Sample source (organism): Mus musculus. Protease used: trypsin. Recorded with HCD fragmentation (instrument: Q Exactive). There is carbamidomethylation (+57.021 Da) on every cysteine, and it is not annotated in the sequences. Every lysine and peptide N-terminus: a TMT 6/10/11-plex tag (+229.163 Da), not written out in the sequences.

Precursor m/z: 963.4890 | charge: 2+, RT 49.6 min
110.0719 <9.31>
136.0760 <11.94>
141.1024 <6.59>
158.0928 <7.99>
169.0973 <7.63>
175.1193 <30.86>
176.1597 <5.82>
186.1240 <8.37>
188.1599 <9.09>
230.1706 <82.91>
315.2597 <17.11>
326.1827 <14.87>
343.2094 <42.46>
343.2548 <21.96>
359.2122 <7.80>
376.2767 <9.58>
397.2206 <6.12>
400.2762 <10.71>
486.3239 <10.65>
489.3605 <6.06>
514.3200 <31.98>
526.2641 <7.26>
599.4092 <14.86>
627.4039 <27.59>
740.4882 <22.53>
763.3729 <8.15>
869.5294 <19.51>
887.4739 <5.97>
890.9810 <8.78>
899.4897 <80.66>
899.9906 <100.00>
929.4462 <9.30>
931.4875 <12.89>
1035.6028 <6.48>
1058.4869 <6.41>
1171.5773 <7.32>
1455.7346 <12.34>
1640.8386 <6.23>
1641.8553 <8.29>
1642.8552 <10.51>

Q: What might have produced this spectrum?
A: LGNLLEM[+15.9949]M[+15.9949]YQEPAR
Estimated probability: 99%

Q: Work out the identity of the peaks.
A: 136.0760 (imm(Y)) | 158.0928 (y1-NH3) | 175.1193 (y1) | 230.1706 (intact tag) | 315.2597 (a1) | 326.1827 (y3-NH3) | 343.2094 (y3) | 343.2548 (b1) | 400.2762 (b2) | 486.3239 (a3) | 514.3200 (b3) | 599.4092 (a4) | 627.4039 (b4) | 740.4882 (b5) | 763.3729 (y6) | 869.5294 (b6) | 931.4875 (precursor-CH4SO++)

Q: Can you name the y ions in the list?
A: y1, y3 and y6.

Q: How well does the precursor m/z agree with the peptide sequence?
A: The theoretical value, m/z 963.4868, yields a relative error of +2.3 ppm.

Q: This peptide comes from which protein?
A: Deoxyguanosine kinase, mitochondrial (Dguok, Q9QX60), residues 92 to 105.

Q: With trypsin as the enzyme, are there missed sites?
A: None.